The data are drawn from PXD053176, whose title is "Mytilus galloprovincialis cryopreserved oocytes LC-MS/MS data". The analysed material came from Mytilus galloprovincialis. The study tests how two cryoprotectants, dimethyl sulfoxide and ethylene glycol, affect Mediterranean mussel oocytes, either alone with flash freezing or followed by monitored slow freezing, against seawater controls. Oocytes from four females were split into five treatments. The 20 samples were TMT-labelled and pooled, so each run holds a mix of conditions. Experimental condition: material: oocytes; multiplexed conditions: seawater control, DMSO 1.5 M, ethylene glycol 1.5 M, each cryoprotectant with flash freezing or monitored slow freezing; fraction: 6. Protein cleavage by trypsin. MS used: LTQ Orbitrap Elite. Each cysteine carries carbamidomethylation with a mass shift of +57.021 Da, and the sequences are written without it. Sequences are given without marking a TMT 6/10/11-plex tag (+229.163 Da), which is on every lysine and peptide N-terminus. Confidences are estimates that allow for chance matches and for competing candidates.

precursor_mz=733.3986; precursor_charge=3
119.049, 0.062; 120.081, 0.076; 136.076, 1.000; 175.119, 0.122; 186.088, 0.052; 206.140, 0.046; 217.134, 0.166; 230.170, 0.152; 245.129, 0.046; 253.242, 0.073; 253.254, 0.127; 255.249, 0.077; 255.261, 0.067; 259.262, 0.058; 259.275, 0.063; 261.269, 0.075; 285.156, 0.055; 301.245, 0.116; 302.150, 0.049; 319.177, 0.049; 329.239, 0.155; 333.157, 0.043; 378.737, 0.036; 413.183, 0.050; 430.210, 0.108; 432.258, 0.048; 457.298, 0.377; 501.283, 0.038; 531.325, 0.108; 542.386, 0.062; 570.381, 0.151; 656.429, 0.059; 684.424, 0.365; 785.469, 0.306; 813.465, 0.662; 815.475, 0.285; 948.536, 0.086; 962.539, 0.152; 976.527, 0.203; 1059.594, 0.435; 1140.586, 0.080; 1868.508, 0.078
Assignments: 120.08 -> imm F; 136.08 -> imm Y; 175.12 -> y1; 186.09 -> int(GQ); 217.13 -> int(PF-CO); 230.17 -> tag ion; 245.13 -> int(PF); 285.16 -> int(GQV); 301.25 -> a1; 302.15 -> int(PFG); 329.24 -> b1; 333.16 -> int(FGQ); 430.21 -> int(PFGQ); 432.26 -> y4; 457.30 -> b2; 531.33 -> y5; 542.39 -> a3; 570.38 -> b3; 656.43 -> a4; 684.42 -> b4; 785.47 -> a5; 813.47 -> b5; 815.48 -> y8; 948.54 -> a6; 962.54 -> y9; 976.53 -> b6; 1059.59 -> y10
Putative peptide: VQINEYYPFGQVVASVR (99%)
Modifications: only the fixed ones
Chemical formula: C99[13C]4H157N24[15N]O28
Mass error: +0.2 ppm
Matched intensity: 85%
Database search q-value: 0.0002
Measured neutral mass: 2197.174 Da
Residues the ladder does not order: G10-V12, A14-V16